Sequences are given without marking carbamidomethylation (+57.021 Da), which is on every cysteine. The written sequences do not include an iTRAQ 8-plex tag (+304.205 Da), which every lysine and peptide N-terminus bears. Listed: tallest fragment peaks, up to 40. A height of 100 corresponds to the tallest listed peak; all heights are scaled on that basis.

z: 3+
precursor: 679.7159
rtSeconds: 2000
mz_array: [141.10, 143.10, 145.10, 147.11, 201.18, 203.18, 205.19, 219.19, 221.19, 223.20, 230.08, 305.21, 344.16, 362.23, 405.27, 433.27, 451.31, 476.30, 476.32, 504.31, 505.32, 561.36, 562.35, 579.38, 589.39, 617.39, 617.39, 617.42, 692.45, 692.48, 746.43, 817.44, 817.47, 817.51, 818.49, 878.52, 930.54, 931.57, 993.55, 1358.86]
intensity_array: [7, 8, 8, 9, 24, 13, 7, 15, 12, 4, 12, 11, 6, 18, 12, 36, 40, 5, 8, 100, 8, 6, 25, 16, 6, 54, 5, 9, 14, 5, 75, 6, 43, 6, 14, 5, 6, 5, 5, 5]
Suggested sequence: GAAIEALNDGELQK, probability 0.99
Mods: only the fixed ones
Elemental formula: C74[13C]14H149N23[15N]2O29
Mass error: -5.1 ppm
Bonds covered: 12 of 13
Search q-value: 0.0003
Residues whose order the peaks leave open: G10-E11
Annotation:
451.31,y1
579.38,y2
692.45,y3
878.52,y5
993.55,y6
362.23,b1
433.27,b2
504.31,b3
617.39,b4
746.43,b5
817.47,b6
930.54,b7
561.36,y2-H2O
562.35,y2-NH3
405.27,a2
476.32,a3
230.08,int ND
305.21,tag ion

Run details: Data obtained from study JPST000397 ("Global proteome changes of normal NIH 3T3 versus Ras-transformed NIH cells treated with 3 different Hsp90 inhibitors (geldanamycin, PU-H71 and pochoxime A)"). The biological source of the sample is Mus musculus. The sample: material: cultured fibroblast cells; time: 24 h treatment; medium: DMEM with 10% fetal bovine serum; mixed in run: normal NIH-3T3 and Ras-transformed NIH-3T3 cells treated with vehicle (DMSO), geldanamycin, PU-H71 or pochoxime A. The digest was prepared with trypsin. MS used: TripleTOF 5600.